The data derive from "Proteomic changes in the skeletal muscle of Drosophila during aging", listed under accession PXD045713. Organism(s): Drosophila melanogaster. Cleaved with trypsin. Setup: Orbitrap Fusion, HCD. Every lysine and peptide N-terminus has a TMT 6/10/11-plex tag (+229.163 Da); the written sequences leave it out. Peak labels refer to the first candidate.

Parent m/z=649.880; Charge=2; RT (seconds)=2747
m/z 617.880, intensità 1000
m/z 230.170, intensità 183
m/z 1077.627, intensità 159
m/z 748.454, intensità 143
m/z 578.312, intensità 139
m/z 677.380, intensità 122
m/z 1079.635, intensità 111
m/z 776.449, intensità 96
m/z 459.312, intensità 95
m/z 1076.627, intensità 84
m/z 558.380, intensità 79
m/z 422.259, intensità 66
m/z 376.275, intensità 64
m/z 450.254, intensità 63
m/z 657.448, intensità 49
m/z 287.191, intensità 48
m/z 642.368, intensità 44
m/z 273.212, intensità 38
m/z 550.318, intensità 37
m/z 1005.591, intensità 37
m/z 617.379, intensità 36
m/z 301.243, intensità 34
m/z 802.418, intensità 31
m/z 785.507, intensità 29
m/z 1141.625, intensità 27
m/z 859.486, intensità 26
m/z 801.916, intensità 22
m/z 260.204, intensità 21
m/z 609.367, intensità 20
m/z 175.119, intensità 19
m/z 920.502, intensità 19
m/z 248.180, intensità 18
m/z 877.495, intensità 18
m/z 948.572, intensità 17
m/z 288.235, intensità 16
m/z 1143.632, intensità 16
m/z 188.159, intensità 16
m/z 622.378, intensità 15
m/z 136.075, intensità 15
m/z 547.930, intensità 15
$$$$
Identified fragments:
376.28 y1
622.38 y3
287.19 b1
450.25 b2
578.31 b3
677.38 b4
776.45 b5
459.31 y2-CH4SO
558.38 y3-CH4SO
657.45 y4-CH4SO
785.51 y5-CH4SO
948.57 y6-CH4SO
859.49 b6-CH4SO
422.26 a2
550.32 a3
748.45 a5
617.88 prec-CH4SO++
136.08 imm Y
230.17 intact tag
Candidates, best first:
1. GYQVVM(+15.99)K, 99%
PTMs: oxidation on M6
Calculated monoisotopic mass: 1297.7470 Da
Matched intensity: 74%
Bond coverage: 6 of 6
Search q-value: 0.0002
Species: Drosophila melanogaster
Observed mass: 1297.745 Da
Order not shown by the fragments: none